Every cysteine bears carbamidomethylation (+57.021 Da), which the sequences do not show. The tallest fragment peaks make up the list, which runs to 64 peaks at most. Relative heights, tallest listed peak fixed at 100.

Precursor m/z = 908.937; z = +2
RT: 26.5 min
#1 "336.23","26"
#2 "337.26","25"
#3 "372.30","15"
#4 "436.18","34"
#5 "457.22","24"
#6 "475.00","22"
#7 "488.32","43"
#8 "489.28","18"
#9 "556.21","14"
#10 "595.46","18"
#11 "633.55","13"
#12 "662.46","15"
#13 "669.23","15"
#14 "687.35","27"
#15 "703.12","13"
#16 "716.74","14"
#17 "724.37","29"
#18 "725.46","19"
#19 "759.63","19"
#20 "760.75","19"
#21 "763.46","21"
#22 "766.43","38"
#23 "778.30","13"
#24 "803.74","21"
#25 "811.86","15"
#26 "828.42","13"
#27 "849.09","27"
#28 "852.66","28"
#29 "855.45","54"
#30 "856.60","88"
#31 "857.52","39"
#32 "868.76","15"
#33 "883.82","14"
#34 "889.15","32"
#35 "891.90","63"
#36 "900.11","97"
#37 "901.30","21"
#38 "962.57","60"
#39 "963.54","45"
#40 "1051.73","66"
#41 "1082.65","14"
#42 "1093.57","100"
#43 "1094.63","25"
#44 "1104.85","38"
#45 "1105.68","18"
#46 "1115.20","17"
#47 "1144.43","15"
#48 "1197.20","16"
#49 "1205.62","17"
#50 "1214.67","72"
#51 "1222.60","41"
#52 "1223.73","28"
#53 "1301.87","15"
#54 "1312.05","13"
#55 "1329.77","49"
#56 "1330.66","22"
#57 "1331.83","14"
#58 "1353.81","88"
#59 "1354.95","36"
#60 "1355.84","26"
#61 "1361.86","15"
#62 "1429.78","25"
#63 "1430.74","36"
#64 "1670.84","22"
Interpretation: LWTGHEMPVYDVQNK 99%
Modified residues: none
Formula: C82H121N21O24S
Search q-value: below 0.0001
Protein's organism: Eubacterium limosum
Precursor neutral mass: 1815.859 Da
Marked peaks: 1093.57 = y9, 900.11 = precursor-H2O²⁺, 1214.67 = b10, 962.57 = y8, 855.45 = b7, 1329.77 = b11, 963.54 = y8 13C, 488.32 = y4, 1222.60 = y10, 766.43 = y6, 724.37 = b6, 1223.73 = y10 13C, 852.66 = y14²⁺, 1094.63 = y9 13C, 1330.66 = b11 13C, 1670.84 = b14, 759.63 = y13²⁺, 595.46 = b5, 489.28 = y4 13C, 1205.62 = y10-NH3, 372.30 = y3-NH3

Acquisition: Sample origin: Eubacterium limosum. The enzyme used for digestion was trypsin. For these measurements the instrument was Orbitrap Fusion. The fragment scans are low resolution (about ±0.5 m/z).